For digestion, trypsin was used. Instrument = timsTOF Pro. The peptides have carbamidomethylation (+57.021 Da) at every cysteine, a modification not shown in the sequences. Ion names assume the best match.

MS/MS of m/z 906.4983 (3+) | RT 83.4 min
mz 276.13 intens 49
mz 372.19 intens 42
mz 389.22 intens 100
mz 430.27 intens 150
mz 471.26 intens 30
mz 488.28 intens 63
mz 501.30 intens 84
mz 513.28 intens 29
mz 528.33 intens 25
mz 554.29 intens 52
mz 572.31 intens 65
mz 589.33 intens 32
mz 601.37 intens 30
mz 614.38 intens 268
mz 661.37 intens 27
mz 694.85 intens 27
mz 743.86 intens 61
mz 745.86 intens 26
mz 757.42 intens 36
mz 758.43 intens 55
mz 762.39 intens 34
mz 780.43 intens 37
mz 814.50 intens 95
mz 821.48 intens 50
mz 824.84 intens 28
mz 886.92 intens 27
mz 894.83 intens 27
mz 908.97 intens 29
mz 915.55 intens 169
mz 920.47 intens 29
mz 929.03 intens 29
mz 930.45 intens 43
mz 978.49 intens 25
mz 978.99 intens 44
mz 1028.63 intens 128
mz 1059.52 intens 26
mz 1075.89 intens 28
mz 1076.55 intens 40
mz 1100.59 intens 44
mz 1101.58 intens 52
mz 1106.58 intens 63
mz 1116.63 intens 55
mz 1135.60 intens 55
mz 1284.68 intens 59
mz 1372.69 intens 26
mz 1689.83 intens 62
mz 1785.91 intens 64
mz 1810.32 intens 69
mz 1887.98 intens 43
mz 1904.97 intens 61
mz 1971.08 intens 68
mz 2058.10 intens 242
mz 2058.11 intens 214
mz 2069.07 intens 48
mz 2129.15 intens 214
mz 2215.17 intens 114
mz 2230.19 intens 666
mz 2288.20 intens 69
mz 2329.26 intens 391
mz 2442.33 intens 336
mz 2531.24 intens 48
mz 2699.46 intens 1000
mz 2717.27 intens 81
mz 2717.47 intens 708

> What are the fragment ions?
* 276.13 = b_2
* 372.19 = b_3-NH3
* 389.22 = b_3
* 430.27 = y_4
* 471.26 = b_4-NH3
* 488.28 = b_4
* 501.30 = y_5
* 572.31 = b_5-NH3
* 589.33 = b_5
* 614.38 = y_6
* 694.85 = b_13++
* 743.86 = b_14-NH3++
* 757.42 = y_15++
* 814.50 = y_8
* 821.48 = y_16++
* 915.55 = y_9
* 929.03 = y_18++
* 930.45 = b_9-H2O
* 1028.63 = y_10
* 1059.52 = b_10-NH3
* 1076.55 = b_10
* 1100.59 = b_21-NH3++
* 1106.58 = y_22-H2O++
* 1135.60 = b_22-H2O++
* 1284.68 = b_12-NH3
* 1689.83 = b_16
* 1785.91 = b_17-NH3
* 1971.08 = y_19
* 2058.11 = y_20
* 2129.15 = y_21
* 2230.19 = y_22
* 2288.20 = b_22
* 2329.26 = y_23
* 2442.33 = y_24
* 2717.47 = precursor

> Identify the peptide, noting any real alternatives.
QFLVTASNSQKPSDSVLTSLLAPVSK (99%)